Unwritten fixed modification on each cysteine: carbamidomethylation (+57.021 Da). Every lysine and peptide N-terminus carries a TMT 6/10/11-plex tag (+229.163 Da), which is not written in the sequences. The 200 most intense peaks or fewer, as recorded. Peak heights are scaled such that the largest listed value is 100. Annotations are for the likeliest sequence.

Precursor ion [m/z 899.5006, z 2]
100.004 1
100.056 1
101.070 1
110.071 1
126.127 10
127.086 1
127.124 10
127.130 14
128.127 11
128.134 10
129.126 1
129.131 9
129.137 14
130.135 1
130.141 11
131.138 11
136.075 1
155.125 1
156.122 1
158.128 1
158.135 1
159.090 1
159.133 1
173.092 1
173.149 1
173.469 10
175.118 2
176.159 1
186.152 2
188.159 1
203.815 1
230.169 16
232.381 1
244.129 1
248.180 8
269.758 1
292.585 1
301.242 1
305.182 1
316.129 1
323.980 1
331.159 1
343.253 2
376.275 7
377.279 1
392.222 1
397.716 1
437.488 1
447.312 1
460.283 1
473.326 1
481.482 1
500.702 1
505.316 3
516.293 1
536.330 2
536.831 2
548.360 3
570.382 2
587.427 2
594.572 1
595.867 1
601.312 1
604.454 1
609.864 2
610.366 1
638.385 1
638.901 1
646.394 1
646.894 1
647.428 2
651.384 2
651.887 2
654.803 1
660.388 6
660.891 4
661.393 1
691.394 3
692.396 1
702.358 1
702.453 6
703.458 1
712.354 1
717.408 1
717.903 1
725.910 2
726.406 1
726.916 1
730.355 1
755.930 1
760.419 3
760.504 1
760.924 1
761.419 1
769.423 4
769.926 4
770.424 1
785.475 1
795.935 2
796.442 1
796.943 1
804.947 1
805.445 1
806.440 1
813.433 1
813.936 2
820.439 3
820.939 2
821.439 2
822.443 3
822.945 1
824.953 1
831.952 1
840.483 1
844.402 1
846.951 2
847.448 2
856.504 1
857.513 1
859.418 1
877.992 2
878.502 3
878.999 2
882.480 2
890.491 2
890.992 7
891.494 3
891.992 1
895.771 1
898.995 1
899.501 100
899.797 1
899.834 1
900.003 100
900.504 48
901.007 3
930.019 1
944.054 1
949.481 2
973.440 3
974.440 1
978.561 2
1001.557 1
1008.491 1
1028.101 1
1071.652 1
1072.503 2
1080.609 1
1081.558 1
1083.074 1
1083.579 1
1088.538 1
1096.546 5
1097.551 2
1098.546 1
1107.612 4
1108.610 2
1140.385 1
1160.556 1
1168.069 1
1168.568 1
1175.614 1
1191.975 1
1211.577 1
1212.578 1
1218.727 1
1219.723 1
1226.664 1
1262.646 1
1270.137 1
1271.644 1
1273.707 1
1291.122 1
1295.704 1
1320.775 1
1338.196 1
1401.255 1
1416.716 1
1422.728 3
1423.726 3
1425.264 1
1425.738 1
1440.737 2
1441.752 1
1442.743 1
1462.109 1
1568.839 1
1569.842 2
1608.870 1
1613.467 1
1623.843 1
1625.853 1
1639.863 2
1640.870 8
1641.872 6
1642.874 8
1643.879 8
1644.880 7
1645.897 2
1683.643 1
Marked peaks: reporter 126.13, reporter 127.12, reporter 127.13, reporter 128.13, reporter 128.13, reporter 129.13, reporter 129.13, reporter 129.14, reporter 130.14, reporter 130.14, reporter 131.14, imm. W 159.09, cleaved tag 230.17, y1 376.28, y1 13C 377.28, y2 505.32, b1 587.43, y3 691.39, y3 13C 692.40, b2 702.45, b2 13C 703.46, y4 820.44, y4 13C 821.44, p-H2O²⁺ 890.49, p-NH3²⁺ 890.99, p-NH3²⁺ 13C 891.49, p-NH3²⁺ 13C2 891.99, p²⁺ 899.50, p²⁺ 13C 900.00, p²⁺ 13C2 900.50, p²⁺ 13C3 901.01, y5 949.48, b4 978.56, y6 1096.55, y6 13C 1097.55, y6 13C2 1098.55, b5 1107.61, b5 13C 1108.61, y7 1211.58, y7 13C 1212.58, b7 1422.73, b7 13C 1423.73
Assignment: KDFEEWEK
Confidence in the match: almost certain, 99%
PTMs: only the fixed ones; Monoisotopic mass: 1796.9917 Da; Share of listed intensity explained: 65%; Measured neutral mass: 1796.987 Da; Order taken from the database: none

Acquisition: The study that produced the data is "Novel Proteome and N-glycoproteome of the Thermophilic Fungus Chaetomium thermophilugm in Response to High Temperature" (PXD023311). The sample comes from Thermochaetoides thermophila. Conditions of this sample: strain: CGMCC 3.17990; material: mycelium; medium: CCM medium; time: 3 days growth; temperature: 30, 50 and 55 °C mixed in one TMT set; fraction: 11. The digesting enzyme was trypsin. The mass spectrometer used was Q Exactive Plus, with HCD as the fragmentation method.